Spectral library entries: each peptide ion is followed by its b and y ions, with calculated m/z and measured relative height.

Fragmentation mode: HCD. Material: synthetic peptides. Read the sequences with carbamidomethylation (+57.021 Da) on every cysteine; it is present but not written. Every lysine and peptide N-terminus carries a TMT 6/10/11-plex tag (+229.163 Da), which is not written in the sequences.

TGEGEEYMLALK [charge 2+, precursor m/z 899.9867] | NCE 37
331.22	32	b1
376.28	100	y1
388.24	13	b2
489.36	56	y2
517.28	37	b3
560.40	58	y3
574.30	12	b4
673.48	37	y4
703.35	36	b5
804.52	23	y5
832.39	69	b6
967.58	13	y6
995.45	64	b7
1096.63	13	y7
1126.49	73	b8
1225.67	3	y8
1239.58	53	b9
1282.69	18	y9
1310.61	46	b10
1411.73	3	y10
1423.70	17	b11
1468.76	11	y11

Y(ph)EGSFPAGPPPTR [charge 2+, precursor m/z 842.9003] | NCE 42
175.12	100	y1
373.22	15	y3
470.27	28	y4
473.20	41	b1
567.32	69	y5
602.24	28	b2
624.35	47	y6
659.26	16	b3
746.30	31	b4
792.44	64	y8
893.36	65	b5
939.50	13	y9
1061.45	16	b7
1083.56	22	y11
1118.48	26	b8

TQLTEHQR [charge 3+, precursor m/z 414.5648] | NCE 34
175.12	36	y1
220.62	20	y3^2
303.18	28	y2
331.22	32	b1
335.67	3	y5^2
440.24	48	y3
459.28	100	b2
569.28	35	y4
572.36	23	b3
670.33	33	y5
673.41	8	b4
783.41	5	y6
802.45	6	b5